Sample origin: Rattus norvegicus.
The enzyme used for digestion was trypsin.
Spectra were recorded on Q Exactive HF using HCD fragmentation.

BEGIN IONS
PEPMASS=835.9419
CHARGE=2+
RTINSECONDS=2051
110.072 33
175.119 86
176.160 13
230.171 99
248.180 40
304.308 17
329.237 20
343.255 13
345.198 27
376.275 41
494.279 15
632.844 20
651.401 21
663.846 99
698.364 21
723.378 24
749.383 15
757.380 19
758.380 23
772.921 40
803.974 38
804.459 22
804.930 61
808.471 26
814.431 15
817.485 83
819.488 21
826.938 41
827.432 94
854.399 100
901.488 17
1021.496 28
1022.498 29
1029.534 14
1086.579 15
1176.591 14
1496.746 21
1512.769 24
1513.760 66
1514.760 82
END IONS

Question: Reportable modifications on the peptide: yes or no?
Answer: Yes. To report: a TMT 6/10/11-plex tag on the N-terminus and a TMT 6/10/11-plex tag on K2.

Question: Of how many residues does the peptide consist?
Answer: It has 9 residues.

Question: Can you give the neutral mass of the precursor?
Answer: 1669.869 Da [(m/z − 1.00728) × 2].

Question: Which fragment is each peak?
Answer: 175.119 y1; 854.399 y6; 663.846 y8++; 345.198 b1; 817.485 b3; 632.844 b6++; 698.364 b7++; 826.938 p-H2O++; 827.432 p-NH3++; 230.171 intact tag

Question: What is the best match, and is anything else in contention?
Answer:
1) [+229.1629]-DK[+229.1629]DNFWMTR [very high, 99%]

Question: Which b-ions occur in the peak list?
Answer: b1, b3, b6 and b7.

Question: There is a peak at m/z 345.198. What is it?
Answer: The m/z 345.198 peak is b1, meaning the first residue (D), charge 1+.

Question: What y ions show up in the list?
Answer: y1, y6 and y8.

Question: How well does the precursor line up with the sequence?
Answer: The calculated m/z is 835.9399, so the error is +2.4 ppm.